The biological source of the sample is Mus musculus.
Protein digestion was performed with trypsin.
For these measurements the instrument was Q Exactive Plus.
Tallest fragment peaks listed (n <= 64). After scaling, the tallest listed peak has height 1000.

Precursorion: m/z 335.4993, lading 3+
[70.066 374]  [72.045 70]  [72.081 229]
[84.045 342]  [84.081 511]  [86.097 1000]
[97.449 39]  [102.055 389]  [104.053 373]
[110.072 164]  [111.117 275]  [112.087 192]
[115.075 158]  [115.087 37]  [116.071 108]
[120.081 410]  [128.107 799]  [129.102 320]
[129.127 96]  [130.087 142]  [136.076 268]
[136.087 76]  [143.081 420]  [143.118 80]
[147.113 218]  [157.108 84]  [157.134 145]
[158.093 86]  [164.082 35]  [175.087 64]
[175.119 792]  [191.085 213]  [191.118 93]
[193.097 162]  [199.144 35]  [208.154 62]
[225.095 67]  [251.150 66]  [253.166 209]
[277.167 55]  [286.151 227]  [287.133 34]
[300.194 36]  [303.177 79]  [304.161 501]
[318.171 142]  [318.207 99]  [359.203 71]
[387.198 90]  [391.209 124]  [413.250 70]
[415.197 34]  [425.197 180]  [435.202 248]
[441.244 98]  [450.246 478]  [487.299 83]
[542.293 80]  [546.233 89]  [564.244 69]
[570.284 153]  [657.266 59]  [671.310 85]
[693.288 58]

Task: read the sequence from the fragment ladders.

The precursor, m/z 335.4993 with charge state 3+, has neutral mass 1003.476 Da.

y ladder from the C-terminus, baseline water + proton = 19.018:
y1 175.119: +156.101 = R
y2 304.161: +129.042 = E
y3 435.202: +131.041 = M
y4 564.244: +129.042 = E
y5 693.288: +129.044 = E
Interval from the last y ion to the full peptide (MH+): 311.20 = a gap, not read here

From the N-terminus, the b series, with one proton (1.007) as its origin:
b 441.244: +440.237 = a gap, not read here
b 570.284: +129.040 = E
Mass difference, last b ion to MH+ minus H2O: 416.19 = a gap, not read here

These singly charged ions give only part of the sequence: <311.20>EEMER.

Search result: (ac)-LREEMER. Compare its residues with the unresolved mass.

The gap of 311.20 is (ac)-LR, calculated 311.196.
The peptide's calculated mass is 1003.476 Da.

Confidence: 90%
Peak labels:
imm. L/I: 86.097
a1: 128.107
y1: 175.119
y2: 304.161
imm. E: 102.055
imm. M: 104.053
imm. E-H2O: 84.045
y3: 435.202
y2-H2O: 286.151
imm. R-NH3: 112.087
y6^2: 425.197
b4: 570.284
b3: 441.244
y4-H2O: 546.233
y1-NH3: 158.093
y1-H2O: 157.108
a4: 542.293
a3: 413.250
y4: 564.244
y5: 693.288
y2-NH3: 287.133